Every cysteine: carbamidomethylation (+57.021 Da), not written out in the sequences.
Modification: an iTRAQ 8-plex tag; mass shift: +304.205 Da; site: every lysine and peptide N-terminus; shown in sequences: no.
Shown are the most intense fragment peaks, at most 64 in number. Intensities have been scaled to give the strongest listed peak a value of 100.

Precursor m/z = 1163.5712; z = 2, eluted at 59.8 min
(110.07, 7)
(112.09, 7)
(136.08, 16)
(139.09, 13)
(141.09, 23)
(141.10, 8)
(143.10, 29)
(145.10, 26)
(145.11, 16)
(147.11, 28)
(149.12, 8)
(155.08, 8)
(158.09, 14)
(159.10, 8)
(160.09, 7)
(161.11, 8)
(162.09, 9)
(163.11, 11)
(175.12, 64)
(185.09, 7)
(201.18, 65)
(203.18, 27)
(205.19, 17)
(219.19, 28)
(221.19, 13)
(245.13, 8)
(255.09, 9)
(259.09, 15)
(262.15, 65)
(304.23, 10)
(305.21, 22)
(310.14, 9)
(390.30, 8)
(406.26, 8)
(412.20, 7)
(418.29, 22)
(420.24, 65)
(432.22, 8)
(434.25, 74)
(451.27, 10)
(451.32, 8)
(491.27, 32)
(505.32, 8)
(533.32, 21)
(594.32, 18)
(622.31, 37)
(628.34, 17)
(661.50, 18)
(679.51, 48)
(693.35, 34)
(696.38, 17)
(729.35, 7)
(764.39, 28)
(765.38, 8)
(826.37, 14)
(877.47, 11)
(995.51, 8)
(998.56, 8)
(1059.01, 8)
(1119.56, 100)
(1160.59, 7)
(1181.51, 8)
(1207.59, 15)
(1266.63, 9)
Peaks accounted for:
| m/z | ion |
|---|---|
| 112.09 | imm R-NH3 |
| 136.08 | imm Y |
| 158.09 | y1-NH3 |
| 175.12 | y1 |
| 305.21 | cleaved tag |
| 406.26 | a1 |
| 412.20 | internal-PWQ |
| 434.25 | b1 |
| 451.27 | y3 |
| 491.27 | b2 |
| 594.32 | a3 |
| 622.31 | b3 |
| 693.35 | b4 |
| 764.39 | b5 |
| 877.47 | b6 |
| 1119.56 | y8 |
| 1207.59 | b9 |
Putative peptide: EGMAALQSDPWQQELYR (99%)
Formula: C95[13C]7H156N27[15N]O32S; Theoretical neutral mass: 2325.1366 Da; Precursor mass error: -3.8 ppm; Explained intensity: 38%; From protein: Very long-chain specific acyl-CoA dehydrogenase, mitochondrial (ACADVL, P49748); Position in protein: 616-632; Observed mass: 2325.128 Da; Order taken from the database: Q7-D9, P10-E14, L15-Y16

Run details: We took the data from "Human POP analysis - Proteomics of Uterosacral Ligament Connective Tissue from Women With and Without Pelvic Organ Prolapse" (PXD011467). The analysed material came from Homo sapiens. The sample: material: uterosacral ligament connective tissue. The protein sample was treated with trypsin for digestion. The experiment used Q Exactive as its mass spectrometer.